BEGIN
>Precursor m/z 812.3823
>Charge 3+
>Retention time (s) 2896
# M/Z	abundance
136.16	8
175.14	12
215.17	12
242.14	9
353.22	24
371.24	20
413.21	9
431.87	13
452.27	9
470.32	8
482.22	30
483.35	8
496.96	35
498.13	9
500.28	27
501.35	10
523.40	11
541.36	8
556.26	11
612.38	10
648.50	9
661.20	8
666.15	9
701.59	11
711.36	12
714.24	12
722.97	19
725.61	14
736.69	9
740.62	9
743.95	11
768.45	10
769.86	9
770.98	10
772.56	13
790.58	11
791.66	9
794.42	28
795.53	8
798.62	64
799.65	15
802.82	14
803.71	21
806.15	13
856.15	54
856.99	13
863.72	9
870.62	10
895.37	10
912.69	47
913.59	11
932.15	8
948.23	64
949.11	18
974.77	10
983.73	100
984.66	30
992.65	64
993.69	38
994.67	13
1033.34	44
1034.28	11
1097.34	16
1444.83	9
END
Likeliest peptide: ELQVAAIDGGGESSSGDLRESSDR (confidence 0.99)
Modified residues: none; Molecular formula: C96H159N31O43; Theoretical neutral mass: 2434.1208 Da; Error: +1.8 ppm; Bond coverage: 12 of 23; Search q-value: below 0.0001; Source protein: Uncharacterized protein (TGME49_263200, S8GMF3); Organism: Toxoplasma gondii; Precursor neutral mass: 2434.125 Da
Annotation:
175.14 → y1
431.87 → y7++
648.50 → y12++
769.86 → y15++
798.62 → y16++
856.15 → y17++
912.69 → y18++
948.23 → y19++
983.73 → y20++
1033.34 → y21++
1097.34 → y22++
371.24 → b3
470.32 → b4
541.36 → b5
612.38 → b6
725.61 → b7
701.59 → b15++
353.22 → b3-H2O
452.27 → b4-H2O
215.17 → a2

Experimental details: The sample material stems from Toxoplasma gondii. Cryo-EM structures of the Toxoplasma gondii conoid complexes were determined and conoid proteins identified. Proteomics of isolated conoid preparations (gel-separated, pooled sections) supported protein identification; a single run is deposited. The protease used was trypsin. Tandem mass spectra were obtained on Orbitrap Eclipse. Fragment m/z values are accurate only to about 0.5.